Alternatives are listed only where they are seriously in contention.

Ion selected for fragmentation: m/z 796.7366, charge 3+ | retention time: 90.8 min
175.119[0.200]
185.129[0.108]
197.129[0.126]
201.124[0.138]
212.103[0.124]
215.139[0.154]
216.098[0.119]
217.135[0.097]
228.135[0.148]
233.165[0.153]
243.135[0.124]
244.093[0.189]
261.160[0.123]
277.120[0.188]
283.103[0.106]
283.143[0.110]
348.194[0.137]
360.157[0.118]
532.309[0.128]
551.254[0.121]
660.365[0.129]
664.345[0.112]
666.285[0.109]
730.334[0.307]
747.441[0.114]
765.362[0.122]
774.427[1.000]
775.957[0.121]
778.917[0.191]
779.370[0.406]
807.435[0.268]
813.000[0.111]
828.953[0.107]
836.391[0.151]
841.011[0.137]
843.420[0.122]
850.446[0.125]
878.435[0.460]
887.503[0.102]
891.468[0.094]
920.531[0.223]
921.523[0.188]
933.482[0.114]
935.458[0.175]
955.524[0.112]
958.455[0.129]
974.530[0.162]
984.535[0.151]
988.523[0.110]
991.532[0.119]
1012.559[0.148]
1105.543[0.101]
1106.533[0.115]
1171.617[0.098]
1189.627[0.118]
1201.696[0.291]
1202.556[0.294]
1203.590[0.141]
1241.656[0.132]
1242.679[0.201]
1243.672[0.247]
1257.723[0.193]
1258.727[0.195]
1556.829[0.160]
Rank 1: ALYFSDSSSQLNTSLPFLQNR
Confidence: 0.90
Elemental formula: C106H162N28O35
Theoretical neutral mass: 2387.1757 Da
Share of listed intensity explained: 18%
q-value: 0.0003
Taxon: Homo sapiens
Interpreted peaks: 175.119 -> y1, 185.129 -> b2, 348.194 -> b3, 774.427 -> y6, 887.503 -> y7, 974.530 -> y8, 1171.617 -> y10-H2O, 1189.627 -> y10

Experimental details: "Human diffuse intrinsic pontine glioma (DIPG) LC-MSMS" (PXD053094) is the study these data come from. Sample source (organism): Homo sapiens. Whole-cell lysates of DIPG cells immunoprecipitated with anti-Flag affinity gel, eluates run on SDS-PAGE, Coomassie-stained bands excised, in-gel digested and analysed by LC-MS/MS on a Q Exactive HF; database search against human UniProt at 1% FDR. Recorded for this sample: material: anti-Flag immunoprecipitate from whole-cell lysate; extract: Flag affinity pull-down, SDS-PAGE gel bands. Cleavage enzyme: trypsin. Which instrument and fragmentation? Q Exactive HF and HCD.